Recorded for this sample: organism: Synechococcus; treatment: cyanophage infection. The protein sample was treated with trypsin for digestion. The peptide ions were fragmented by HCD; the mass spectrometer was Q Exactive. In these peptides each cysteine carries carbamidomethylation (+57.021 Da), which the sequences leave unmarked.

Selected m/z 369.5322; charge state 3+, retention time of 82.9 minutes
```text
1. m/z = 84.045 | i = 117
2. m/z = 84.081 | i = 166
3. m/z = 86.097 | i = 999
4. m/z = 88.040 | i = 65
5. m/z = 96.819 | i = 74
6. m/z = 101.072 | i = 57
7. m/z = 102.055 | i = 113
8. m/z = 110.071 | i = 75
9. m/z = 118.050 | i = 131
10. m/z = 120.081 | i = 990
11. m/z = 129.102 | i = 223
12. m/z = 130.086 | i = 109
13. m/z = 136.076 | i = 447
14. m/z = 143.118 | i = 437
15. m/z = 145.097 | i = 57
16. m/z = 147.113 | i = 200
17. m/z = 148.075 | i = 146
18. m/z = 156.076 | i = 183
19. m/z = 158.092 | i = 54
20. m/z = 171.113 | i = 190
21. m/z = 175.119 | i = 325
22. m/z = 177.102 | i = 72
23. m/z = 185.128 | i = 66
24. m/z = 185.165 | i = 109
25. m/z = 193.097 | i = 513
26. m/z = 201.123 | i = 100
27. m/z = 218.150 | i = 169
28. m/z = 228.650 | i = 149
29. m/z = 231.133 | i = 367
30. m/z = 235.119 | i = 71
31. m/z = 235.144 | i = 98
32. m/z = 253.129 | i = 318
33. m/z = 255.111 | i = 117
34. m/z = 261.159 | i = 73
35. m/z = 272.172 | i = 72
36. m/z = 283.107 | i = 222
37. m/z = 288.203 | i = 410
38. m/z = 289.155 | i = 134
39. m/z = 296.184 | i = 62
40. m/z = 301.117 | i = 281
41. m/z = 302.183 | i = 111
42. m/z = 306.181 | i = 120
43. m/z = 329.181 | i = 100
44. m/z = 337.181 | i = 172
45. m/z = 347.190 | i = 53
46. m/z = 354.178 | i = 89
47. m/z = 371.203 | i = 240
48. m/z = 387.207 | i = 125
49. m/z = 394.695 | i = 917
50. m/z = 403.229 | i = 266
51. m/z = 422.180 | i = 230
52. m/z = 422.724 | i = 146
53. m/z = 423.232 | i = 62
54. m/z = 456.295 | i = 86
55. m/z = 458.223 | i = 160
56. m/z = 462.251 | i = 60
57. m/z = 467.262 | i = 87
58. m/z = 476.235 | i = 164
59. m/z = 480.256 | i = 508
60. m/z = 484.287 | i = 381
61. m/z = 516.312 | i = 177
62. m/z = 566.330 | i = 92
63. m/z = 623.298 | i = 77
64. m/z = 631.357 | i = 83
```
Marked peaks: 84.045 -> E-H2O immonium; 84.081 -> K-NH3 immonium; 86.097 -> L/I immonium; 88.040 -> D immonium; 102.055 -> E immonium; 120.081 -> b2-NH3++; 129.102 -> y1-H2O; 130.086 -> y1-NH3; 147.113 -> y1; 177.102 -> b3-H2O++; 201.123 -> y2-NH3; 218.150 -> y2; 329.181 -> y3-H2O; 347.190 -> y3; 354.178 -> b3-NH3; 371.203 -> b3; 456.295 -> a4; 458.223 -> y4-H2O; 467.262 -> b4-NH3; 476.235 -> y4; 484.287 -> b4; 623.298 -> y5; 631.357 -> b5
ID: VRDLFEEAK (confidence 0.99)
Mods: none | Formula: C49H79N13O16 | Calculated monoisotopic mass: 1105.5768 Da | Error: -1.8 ppm | Matched intensity: 37% | Bond coverage: 6 of 8 | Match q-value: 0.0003 | Precursor neutral mass: 1105.575 Da | Residues whose order the peaks leave open: V1-D3